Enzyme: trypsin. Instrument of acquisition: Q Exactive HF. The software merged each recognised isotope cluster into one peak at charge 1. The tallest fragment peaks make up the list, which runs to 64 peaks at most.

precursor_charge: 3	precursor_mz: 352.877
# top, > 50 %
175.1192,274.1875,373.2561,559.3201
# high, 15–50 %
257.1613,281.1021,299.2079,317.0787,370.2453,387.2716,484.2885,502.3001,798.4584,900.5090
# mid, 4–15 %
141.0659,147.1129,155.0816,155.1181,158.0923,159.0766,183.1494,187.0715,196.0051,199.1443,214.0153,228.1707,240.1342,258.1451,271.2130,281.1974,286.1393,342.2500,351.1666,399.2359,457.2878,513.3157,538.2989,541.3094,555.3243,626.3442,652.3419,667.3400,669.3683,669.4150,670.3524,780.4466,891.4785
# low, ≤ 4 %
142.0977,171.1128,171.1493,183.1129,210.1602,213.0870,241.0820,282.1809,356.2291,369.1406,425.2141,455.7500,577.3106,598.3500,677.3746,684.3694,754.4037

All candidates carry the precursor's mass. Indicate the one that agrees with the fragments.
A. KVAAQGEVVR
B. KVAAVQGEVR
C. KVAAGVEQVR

Answer: A

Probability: 0.99
Fragment annotation: y1 +R = 175.1192 | y2 +V = 274.1875 | y3 +V = 373.2561 | y4 +E = 502.3001 | y5 +G = 559.3201 | b2 +KV = 228.1707 | b3 +A = 299.2079 | b4 +A = 370.2453 | b6 +QG = 555.3243 | b7 +E = 684.3694 | y1-17 = 158.0923 | y2-17 = 257.1613 | y3-17 = 356.2291 | y4-18 = 484.2885 | y5-18 = 541.3094 | y6-18 = 669.3683 | y6-17 = 670.3524 | b2-18 = 210.1602 | b3-18 = 281.1974 | b3-17 = 282.1809 | b6-17 = 538.2989 | b7-17 = 667.3400 | a3 = 271.2130 | a4 = 342.2500 | internal GE-28 = 159.0766 | internal VA = 171.1128 | internal VV-28 = 171.1493 | internal GE = 187.0715 | internal VV = 199.1443 | internal GEV = 286.1393